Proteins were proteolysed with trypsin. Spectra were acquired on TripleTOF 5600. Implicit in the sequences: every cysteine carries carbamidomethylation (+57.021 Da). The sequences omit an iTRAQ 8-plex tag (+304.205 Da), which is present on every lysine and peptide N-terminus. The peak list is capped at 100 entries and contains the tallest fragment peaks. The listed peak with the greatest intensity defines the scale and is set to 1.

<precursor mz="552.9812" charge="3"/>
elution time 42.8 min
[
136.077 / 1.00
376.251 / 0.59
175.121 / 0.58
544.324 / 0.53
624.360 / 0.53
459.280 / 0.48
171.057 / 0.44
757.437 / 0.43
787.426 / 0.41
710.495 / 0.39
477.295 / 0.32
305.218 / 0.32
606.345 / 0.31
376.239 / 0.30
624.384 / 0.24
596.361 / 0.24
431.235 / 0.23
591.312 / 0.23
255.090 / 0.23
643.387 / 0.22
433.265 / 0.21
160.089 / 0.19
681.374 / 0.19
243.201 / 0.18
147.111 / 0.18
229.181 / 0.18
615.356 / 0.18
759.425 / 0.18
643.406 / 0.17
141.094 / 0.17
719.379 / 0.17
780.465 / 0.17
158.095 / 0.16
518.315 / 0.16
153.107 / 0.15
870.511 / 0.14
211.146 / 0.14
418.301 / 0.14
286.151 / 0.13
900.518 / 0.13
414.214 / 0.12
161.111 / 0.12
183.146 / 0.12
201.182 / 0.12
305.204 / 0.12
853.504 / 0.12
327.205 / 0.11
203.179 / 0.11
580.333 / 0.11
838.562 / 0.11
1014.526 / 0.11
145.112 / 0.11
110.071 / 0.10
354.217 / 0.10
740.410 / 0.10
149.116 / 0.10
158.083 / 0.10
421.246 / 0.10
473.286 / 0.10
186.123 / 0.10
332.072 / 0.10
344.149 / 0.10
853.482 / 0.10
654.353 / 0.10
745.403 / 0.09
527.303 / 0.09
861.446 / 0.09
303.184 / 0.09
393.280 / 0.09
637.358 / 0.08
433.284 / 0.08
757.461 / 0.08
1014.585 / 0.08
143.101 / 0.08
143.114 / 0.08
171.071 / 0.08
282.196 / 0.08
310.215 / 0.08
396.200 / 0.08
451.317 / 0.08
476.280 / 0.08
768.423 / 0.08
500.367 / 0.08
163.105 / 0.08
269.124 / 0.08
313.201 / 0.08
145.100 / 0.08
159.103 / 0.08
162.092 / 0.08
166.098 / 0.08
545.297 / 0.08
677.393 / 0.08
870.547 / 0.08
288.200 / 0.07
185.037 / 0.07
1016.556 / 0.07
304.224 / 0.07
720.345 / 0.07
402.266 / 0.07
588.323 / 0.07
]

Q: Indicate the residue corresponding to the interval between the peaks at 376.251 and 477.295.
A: Between the peaks lies a gap of 101.044, matching threonine (T), for which the residue mass is 101.048.

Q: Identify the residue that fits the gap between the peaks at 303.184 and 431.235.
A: With a residue mass of 128.059, glutamine (Q) matches the gap of 128.051.

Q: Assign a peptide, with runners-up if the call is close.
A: ATFYLNVLQQR - 0.99

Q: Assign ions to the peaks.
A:
136.077,immonium Y
376.251,b1
175.121,y1
544.324,y4
624.360,b3
459.280,b2-H2O
757.437,y6
787.426,b4
477.295,b2
606.345,b3-H2O
596.361,a3
431.235,y3
643.387,y5
158.095,y1-NH3
870.511,y7
286.151,y2-NH3
900.518,b5
414.214,y3-NH3
327.205,internal-LNV
740.410,y6-NH3
853.482,y7-NH3
527.303,y4-NH3
303.184,y2
1016.556,y8-NH3

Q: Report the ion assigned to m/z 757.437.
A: For m/z 757.437, the assignment is y6: the last 6 residues (NVLQQR), charge 1+.

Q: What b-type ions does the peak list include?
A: b1, b2, b3, b4 and b5.